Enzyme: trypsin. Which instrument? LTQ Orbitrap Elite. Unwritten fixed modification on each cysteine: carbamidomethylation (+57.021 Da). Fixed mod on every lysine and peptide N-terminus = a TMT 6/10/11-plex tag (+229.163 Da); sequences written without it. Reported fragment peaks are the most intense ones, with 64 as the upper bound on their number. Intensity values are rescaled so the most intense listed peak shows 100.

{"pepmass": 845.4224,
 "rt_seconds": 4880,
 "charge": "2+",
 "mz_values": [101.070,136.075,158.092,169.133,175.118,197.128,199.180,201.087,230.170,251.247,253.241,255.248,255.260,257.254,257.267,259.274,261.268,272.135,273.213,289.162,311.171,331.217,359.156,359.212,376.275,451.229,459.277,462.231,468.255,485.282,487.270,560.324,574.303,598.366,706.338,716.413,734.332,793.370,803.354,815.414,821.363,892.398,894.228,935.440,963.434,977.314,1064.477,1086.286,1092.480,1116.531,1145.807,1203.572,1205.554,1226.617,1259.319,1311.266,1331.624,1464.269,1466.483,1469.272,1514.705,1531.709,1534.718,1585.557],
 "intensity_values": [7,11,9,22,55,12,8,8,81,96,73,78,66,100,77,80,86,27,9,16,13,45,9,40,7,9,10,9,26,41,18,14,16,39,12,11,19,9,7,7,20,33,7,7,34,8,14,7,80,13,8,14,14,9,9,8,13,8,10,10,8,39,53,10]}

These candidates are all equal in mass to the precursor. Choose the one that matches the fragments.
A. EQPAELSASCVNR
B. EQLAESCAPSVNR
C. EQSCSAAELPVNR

The peptide is EQSCSAAELPVNR (C).

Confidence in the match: very high, 99%
Peak annotations:
mz,ion
230.17,whole tag
1092.48,b8
175.12,y1
331.22,a1
485.28,y4
359.21,b1
598.37,y5
963.43,b7
892.40,b6
272.14,y2-NH3
468.26,y4-NH3
821.36,b5
734.33,b4
487.27,b2
574.30,b3
289.16,y2
1203.57,y11
1064.48,a8
1205.55,b9
1331.62,y12
1116.53,y10
311.17,int. PVN
706.34,a4
459.28,a2
793.37,a5
359.16,int. SAAE
158.09,y1-NH3
101.07,imm(Q)
803.35,b5-H2O
935.44,a7